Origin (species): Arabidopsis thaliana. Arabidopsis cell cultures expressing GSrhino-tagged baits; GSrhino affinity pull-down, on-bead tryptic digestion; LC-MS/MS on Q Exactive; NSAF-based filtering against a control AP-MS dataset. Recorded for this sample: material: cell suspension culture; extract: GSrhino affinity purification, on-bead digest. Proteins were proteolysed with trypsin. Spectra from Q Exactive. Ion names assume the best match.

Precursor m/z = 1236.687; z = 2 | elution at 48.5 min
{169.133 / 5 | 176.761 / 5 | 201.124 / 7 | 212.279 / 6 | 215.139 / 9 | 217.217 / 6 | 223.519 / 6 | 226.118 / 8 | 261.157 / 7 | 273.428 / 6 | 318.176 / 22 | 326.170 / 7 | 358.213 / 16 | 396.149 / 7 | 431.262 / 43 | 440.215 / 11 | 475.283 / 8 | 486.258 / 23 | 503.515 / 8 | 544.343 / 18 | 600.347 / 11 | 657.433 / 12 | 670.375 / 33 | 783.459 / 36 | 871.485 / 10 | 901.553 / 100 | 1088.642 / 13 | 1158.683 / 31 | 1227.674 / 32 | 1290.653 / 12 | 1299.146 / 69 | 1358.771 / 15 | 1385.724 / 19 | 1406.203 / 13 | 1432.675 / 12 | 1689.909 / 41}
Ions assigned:
201.124,LS internal
261.157,y_2
318.176,y_3
358.213,PFL internal
431.262,y_4
486.258,b_4
544.343,y_5
657.433,y_6
670.375,b_6
783.459,b_7
901.553,y_8
1158.683,y_11
1227.674,precursor-H2O++
1385.724,b_13
1689.909,y_16
Peptide call: KELDALLSDESLASVPFLILGNK
Probability: 99%
Monoisotopic mass: 2471.3523 Da; From protein: Small COPII coat GTPase SAR1A (SAR1A, O04834); Protein positions: 108-130; Neutral mass: 2471.359 Da; Order not shown by the fragments: K1-D4, A5-L6, S8-L12, S14-V15, P16-F17, N22-K23